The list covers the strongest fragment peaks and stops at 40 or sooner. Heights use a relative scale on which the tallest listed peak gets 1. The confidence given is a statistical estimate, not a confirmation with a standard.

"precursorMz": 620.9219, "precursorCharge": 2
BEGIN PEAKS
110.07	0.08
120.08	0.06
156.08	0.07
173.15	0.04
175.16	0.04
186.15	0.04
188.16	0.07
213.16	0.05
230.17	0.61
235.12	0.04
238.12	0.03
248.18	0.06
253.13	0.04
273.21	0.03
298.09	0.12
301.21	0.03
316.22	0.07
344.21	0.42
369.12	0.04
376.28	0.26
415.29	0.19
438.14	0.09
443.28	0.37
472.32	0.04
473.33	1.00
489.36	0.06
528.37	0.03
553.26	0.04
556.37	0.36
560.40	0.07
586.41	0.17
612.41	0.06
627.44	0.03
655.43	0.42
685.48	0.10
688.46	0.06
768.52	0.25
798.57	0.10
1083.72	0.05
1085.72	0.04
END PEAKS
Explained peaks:
213.16  int VI
230.17  cleaved tag
316.22  a1
344.21  b1
376.28  y1
415.29  a2
443.28  b2
473.33  y2
528.37  a3
556.37  b3
586.41  y3
612.41  p-NH3(2+)
627.44  a4
655.43  b4
685.48  y4
768.52  b5
798.57  y5
Top candidate: (tmt)-NVIVIPK(tmt) - 0.99
PTMs: a TMT 6/10/11-plex tag on the N-terminus and a TMT 6/10/11-plex tag on K7
Molecular formula: C53[13C]8H107N11[15N]2O13
Monoisotopic mass: 1239.8320 Da
Matched intensity: 78%
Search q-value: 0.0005
Protein match: aldose reductase (LOC100700843, A0A669D799)
Protein positions: 265-271
Organism: Oreochromis niloticus

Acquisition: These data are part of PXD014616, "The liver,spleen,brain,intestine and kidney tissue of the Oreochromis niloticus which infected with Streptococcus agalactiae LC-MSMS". The sample is from Oreochromis niloticus niloticus. Sample details: fraction: 10. Proteins were cut into peptides with trypsin. Fragment spectra were generated by HCD and measured on Q Exactive.